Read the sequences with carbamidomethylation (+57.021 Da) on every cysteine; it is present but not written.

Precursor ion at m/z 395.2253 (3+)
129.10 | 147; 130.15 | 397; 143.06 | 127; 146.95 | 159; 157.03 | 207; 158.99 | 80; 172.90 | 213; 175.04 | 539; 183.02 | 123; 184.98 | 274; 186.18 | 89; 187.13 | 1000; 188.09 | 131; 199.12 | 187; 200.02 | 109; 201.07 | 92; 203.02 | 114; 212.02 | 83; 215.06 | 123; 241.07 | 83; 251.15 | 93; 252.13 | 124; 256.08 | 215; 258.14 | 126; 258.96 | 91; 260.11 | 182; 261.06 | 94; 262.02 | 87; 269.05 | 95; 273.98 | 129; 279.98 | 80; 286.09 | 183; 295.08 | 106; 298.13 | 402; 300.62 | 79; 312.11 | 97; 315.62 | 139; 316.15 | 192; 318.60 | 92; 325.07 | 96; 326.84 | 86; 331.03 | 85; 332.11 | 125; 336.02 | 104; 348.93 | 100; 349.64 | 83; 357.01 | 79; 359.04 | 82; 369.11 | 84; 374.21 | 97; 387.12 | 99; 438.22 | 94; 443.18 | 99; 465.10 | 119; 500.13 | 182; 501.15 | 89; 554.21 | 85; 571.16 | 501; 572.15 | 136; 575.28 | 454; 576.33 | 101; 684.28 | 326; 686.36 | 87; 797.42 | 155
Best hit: TTALIIAGMHR, high
Modifications: none | Elemental formula: C51H90N16O14S | Matched intensity: 33% | Bonds covered: 8 of 10 | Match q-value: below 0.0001 | Source protein: Glycosyl transferase, group 1 (Tery_1360, Q116A2) | Species: Trichodesmium erythraeum | Observed mass: 1182.654 Da | Order not fixed by the main ion series: none
Ions assigned: 175.04 (y1), 184.98 (b2-H2O), 203.02 (b2), 273.98 (b3), 286.09 (y5 2+), 295.08 (y2-NH3), 298.13 (b6-H2O 2+), 312.11 (y2), 369.11 (b4-H2O), 387.12 (b4), 443.18 (y3), 500.13 (y4), 571.16 (y5), 572.15 (y5 isotope), 684.28 (y6 or b7), 797.42 (y7)

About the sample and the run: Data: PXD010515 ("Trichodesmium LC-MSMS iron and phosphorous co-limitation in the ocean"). Sampled organism(s): Trichodesmium erythraeum IMS101. Experimental condition: strain: IMS101. For digestion, trypsin was used. Spectra from Orbitrap Fusion. Expect fragment mass errors of up to 0.5 m/z.